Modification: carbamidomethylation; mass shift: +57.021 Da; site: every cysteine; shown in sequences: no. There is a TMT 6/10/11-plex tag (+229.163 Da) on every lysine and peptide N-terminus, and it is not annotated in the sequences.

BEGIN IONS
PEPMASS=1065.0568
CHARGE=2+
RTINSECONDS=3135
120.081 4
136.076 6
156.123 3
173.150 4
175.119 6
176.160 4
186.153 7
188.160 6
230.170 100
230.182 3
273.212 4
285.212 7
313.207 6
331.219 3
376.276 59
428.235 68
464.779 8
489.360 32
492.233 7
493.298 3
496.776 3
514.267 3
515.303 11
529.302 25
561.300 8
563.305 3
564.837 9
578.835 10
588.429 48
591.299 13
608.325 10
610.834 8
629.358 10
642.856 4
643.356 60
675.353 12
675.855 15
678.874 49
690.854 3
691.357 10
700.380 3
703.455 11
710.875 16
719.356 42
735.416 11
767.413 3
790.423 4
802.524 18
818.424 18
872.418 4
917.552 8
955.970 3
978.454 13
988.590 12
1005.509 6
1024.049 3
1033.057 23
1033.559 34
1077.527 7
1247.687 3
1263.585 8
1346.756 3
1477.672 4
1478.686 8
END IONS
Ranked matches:
1. M[Oxidation]DYQVCVADVDVLK (prob. 99%)
Modifications: oxidation on M1 | Calculated mass: 2128.0950 Da | Mass error: +1.9 ppm | Intensity explained: 58% | Cleavages seen: 10 of 13 | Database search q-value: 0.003 | From protein: Threonine synthase-like 1 (Thnsl1, Q8BH55) | Position in protein: 718-731 | Measured neutral mass: 2128.099 Da | Residues whose order the peaks leave open: M1-D2, Y3-Q4, C6-V7
Assignments:
y1: 376.28
y2: 489.36
y3: 588.43
y4: 703.46
y5: 802.52
y6: 917.55
y7: 988.59
y9: 1247.69
y10: 1346.76
b2: 492.23
b2-CH4SO: 428.24
b3-CH4SO: 591.30
b4-CH4SO: 719.36
b5-CH4SO: 818.42
b6-CH4SO: 978.45
b7-CH4SO: 1077.53
b9-CH4SO: 1263.59
parent-CH4SO++: 1033.06
Y immonium: 136.08
whole tag: 230.17
parent-CH4SO++ isotope: 1033.56

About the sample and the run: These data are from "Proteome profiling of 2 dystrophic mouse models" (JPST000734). Sample origin: Mus musculus. Sample conditions: strain: C57BL/6 background; material: tibialis anterior muscle; health: mixed: healthy and Duchenne muscular dystrophy models; time: 80 weeks of age; multiplexed genotypes: wild type, mdx, mdx52 (3 mice each); fraction: IEF fraction 12. The proteins were cleaved with trypsin. The instrument in this experiment was Q Exactive; ions were fragmented by HCD.